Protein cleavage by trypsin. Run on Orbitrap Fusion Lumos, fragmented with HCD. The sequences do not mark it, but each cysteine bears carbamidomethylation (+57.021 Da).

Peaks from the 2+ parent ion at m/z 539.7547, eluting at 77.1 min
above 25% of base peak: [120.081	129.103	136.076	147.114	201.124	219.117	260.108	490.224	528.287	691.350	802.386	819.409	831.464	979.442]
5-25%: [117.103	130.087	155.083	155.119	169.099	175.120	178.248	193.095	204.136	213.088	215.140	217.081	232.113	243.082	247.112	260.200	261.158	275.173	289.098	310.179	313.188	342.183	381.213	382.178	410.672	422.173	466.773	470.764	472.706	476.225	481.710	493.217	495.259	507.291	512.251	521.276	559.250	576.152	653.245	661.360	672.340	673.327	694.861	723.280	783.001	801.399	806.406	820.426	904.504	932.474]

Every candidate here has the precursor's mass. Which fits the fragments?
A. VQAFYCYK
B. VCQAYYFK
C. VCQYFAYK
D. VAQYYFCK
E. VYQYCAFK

VCQYFAYK, choice C. Series b and y, matched ions: 4 for A, 6 for B, 9 for C, 3 for D and 3 for E.

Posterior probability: 0.99
Peak annotations: imm F at 120.081, y1-H2O at 129.103, y1-NH3 at 130.087, imm Y at 136.076, y1 at 147.114, a2 at 232.113, b2 at 260.108, int. CQ at 289.098, y2 at 310.179, y3 at 381.213, int. YFA at 382.178, y7-NH3 2+ at 481.710, y7 2+ at 490.224, y4 at 528.287, y5 at 691.350, y6-NH3 at 802.386, y6 at 819.409, y7 at 979.442